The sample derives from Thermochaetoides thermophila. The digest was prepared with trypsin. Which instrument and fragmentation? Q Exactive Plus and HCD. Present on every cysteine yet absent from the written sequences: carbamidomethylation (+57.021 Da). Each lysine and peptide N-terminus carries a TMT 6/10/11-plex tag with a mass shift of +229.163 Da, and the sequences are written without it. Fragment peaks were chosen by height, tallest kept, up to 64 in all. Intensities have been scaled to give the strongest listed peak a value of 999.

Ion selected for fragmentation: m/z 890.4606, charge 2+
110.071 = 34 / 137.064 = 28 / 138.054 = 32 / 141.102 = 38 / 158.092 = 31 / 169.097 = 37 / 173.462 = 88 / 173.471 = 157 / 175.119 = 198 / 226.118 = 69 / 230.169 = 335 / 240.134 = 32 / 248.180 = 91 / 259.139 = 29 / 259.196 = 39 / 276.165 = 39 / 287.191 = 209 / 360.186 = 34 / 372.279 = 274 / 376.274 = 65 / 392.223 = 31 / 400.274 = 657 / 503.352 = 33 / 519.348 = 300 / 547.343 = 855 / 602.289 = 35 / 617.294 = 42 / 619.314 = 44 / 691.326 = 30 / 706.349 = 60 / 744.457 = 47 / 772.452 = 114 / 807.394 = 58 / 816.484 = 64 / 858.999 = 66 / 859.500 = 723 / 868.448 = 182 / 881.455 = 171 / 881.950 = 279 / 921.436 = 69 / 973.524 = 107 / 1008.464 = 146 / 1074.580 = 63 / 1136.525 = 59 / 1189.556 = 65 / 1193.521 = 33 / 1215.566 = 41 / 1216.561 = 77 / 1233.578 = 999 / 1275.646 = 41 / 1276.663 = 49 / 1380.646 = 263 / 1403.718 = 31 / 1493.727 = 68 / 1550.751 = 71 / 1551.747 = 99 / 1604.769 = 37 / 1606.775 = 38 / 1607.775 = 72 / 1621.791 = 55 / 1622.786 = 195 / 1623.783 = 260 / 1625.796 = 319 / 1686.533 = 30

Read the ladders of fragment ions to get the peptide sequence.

Precursor (2+) at m/z 890.4606: neutral mass 1778.907 Da.

Starting from water plus a proton (19.018), the y series reads from the C-terminus:
y1 175.119: +156.101 = R
y2 276.165: +101.046 = T
y(n) 619.314: +343.149 = unidentified residues
y(n) 706.349: +87.035 = S
y(n) 807.394: +101.045 = T
y(n) 921.436: +114.042 = N
y(n) 1008.464: +87.028 = S
y(n) 1136.525: +128.061 = Q
y(n) 1233.578: +97.053 = P
y(n) 1380.646: +147.068 = F
y(n) 1493.727: +113.081 = L/I
End of the y ladder to MH+: 286.19 = G with the terminal +229.16

From a start of one proton (1.007), the b ions read from the N-terminal end:
b1 287.191: +286.184 = G with the terminal +229.16
b2 400.274: +113.083 = L/I
b3 547.343: +147.069 = F
b5 772.452: +225.109 = tentatively P + Q, order unknown
b7 973.524: +201.072 = tentatively N + S, order unknown
b8 1074.580: +101.056 = T
b10 1275.646: +201.066 = tentatively N + S, order unknown
b11 1403.718: +128.072 = Q
Step from the final b ion to the whole peptide (MH+ - H2O): 358.19 = unidentified residues

From b 1275.646, y 619.314 and the neutral mass: 114.04 = N
From b 1403.718, y 276.165 and the neutral mass: 101.04 = T

The peptide that matches is GLFPQSNTSNQTTR, with a calculated mass of 1778.911 Da. The masses do not tell L from I, so that choice is not read from the ladders.

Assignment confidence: confident, 99%
Peak assignments:
1233.578,y11+
547.343,b3+
400.274,b2+
230.169,cleaved tag
519.348,a3+
881.950,prec-NH3++
372.279,a2+
1380.646,y12+
287.191,b1+
175.119,y1+
881.455,prec-H2O++
1008.464,y9+
772.452,b5+
973.524,b7+
1216.561,y11-NH3+
921.436,y8+
226.118,internal PQ
1493.727,y13+
1074.580,b8+
706.349,y6+
1136.525,y10+
807.394,y7+
744.457,a5+
619.314,y5+
617.294,y11++
1275.646,b10+
1215.566,y11-H2O+
259.196,a1+
276.165,y2+
602.289,y5-NH3+
360.186,y3-NH3+
158.092,y1-NH3+
1403.718,b11+
259.139,y2-NH3+